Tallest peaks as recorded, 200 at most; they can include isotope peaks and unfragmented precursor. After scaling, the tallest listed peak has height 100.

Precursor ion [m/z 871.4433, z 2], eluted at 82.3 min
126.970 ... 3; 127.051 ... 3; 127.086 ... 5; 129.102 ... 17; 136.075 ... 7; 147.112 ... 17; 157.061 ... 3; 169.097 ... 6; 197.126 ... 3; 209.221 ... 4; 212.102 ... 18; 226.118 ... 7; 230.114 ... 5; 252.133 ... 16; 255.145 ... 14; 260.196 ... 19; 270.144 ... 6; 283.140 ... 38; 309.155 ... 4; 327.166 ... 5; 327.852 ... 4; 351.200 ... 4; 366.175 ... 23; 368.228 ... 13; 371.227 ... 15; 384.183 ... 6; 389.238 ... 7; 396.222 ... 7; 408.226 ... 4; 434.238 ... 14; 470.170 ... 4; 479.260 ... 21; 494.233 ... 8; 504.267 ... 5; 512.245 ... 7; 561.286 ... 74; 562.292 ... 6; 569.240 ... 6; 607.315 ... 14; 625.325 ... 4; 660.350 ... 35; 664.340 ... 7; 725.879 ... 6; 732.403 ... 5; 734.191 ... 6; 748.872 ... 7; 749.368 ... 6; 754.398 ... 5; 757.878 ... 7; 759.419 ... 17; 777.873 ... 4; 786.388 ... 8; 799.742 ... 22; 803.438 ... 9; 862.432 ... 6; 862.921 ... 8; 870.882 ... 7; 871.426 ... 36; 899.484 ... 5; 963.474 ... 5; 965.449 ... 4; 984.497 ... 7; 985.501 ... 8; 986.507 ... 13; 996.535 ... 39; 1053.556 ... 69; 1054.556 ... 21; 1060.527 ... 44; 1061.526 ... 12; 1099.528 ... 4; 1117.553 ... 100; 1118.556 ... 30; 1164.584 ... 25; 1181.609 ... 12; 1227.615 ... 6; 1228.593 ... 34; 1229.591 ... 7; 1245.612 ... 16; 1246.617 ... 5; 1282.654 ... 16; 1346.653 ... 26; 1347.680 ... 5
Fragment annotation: 147.112: y1 +K, 260.196: y2 +L, 389.238: y3 +E, 504.267: y4 +D, 561.286: y5 +G, 660.350: y6 +V, 759.419: y7 +V, 963.474: y9 +GM[+15.9949], 1060.527: y10 +P, 1117.553: y11 +G, 1245.612: y12 +Q, 1346.653: y13 +T, 757.878: y15(2+) +PA, 786.388: y16(2+) +G, 396.222: b5, 625.325: b7 +TQ, 1181.609: b13, 129.102: y1-H2O, 371.227: y3-H2O, 899.484: y9-CH4SO, 996.535: y10-CH4SO, 1053.556: y11-CH4SO, 1099.528: y11-H2O, 1227.615: y12-H2O, 1228.593: y12-NH3, 1282.654: y13-CH4SO, 725.879: y15-CH4SO(2+), 748.872: y15-H2O(2+), 777.873: y16-NH3(2+), 479.260: b6-H2O, 607.315: b7-H2O, 664.340: b8-H2O, 965.449: b11-H2O, 368.228: a5, 862.432: prec-H2O(2+), 862.921: prec-NH3(2+), 169.097: PA internal, 212.102: GGP internal, 226.118: GPA internal, 230.114: TQ internal, 252.133: PAT-H2O internal, 270.144: PAT internal, 283.140: QGP internal, 327.166: GPAT internal, 384.183: TQGP internal, 562.292: y5 13C, 749.368: y15-H2O(2+) 13C, 1054.556: y11-CH4SO 13C, 1061.526: y10 13C, 1118.556: y11 13C, 1229.591: y12-NH3 13C, 1246.617: y12 13C
Sequence: IGGPATQGPGM[+15.9949]VVGDELK - 95%
Mods: oxidation on M11 | Chemical formula: C74H124N20O26S | Theoretical neutral mass: 1740.8716 Da | Share of listed intensity explained: 77% | Species: Mus musculus | Measured neutral mass: 1740.872 Da | Peptide ends: one end was not made by the enzyme | Order not fixed by the main ion series: I1-G2, P4-A5, G10-M11

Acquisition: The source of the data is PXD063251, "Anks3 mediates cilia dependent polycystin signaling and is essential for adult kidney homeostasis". Origin (species): Mus musculus. Conditions of this sample: strain: Pkd1 flox/flox; Pax8rtTA; TetOCre; material: primary kidney cell culture; extract: anti-Anks3 immunoprecipitate, 75 kDa gel band. enzyme=trypsin. Spectra from Q Exactive Plus.